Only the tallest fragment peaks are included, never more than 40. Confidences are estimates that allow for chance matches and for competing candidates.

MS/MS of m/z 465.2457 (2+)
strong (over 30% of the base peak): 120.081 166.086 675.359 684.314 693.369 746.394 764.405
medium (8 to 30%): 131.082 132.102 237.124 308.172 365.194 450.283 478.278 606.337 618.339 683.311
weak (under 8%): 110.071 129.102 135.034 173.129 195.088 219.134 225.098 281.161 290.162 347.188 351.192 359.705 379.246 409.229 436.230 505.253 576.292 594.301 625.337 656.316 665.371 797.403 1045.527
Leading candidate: AVHGIQSAF - confident, 99%
Modifications: none; Monoisotopic mass: 928.4767 Da; Mass error: +0.2 ppm; Intensity explained: 73%; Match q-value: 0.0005; Species: Homo sapiens; Observed mass: 928.477 Da
Annotated peaks:
immonium H: 110.071
immonium F: 120.081
y1+: 166.086
int. HG: 195.088
y2+: 237.124
b3-H2O+: 290.162
b3+: 308.172
b7++: 347.188
b4+: 365.194
int. HGIQ: 436.230
a5+: 450.283
b5+: 478.278
b6+: 606.337
a7+: 665.371
b7-H2O+: 675.359
b7+: 693.369
b8-H2O+: 746.394
b8+: 764.405

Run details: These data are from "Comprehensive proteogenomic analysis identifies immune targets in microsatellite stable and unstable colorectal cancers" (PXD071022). The specimen is from Homo sapiens. Experimental condition: material: primary tumor tissue (colon); clinical group: colorectal adenocarcinoma; extract: HLA class I peptides (W6/32 immunoprecipitation). The analysis was done without digesting the sample with a protease. Data acquired on Orbitrap Ascend.